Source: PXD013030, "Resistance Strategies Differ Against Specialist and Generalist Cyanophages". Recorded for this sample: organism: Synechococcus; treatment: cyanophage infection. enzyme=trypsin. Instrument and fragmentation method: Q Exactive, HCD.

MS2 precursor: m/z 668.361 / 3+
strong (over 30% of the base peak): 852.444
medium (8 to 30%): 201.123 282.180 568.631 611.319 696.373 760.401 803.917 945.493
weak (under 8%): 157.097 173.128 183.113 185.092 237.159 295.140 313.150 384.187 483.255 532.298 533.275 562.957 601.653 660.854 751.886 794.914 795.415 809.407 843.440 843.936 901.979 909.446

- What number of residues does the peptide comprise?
  20 residues.

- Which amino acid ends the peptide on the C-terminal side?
  That is arginine (R).

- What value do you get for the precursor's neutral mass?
  With 1.00728 as the proton mass, (m/z − 1.00728) × 3 = 2002.061 Da.

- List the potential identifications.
  ISVPSQAVGVRPSASFTSGR
Est. probability: 0.99
Alternative assignments: none

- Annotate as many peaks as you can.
  internal VG 157.097, a2 173.128, b2-H2O 183.113, internal PS 185.092, b2 201.123, b3-H2O 282.180, internal PSQ-H2O 295.140, internal PSQ 313.150, internal PSQA 384.187, internal PSQAV 483.255, y10(2+) 533.275, y17(3+) 568.631, y18(3+) 601.653, y12(2+) 611.319, y13(2+) 660.854, y14(2+) 696.373, y15-NH3(2+) 751.886, y15(2+) 760.401, y16-H2O(2+) 794.914, y16-H2O(2+)+i 795.415, y16(2+) 803.917, y17-H2O(2+) 843.440, y17-NH3(2+) 843.936, y17(2+) 852.444, y18(2+) 901.979, y9 909.446, y19(2+) 945.493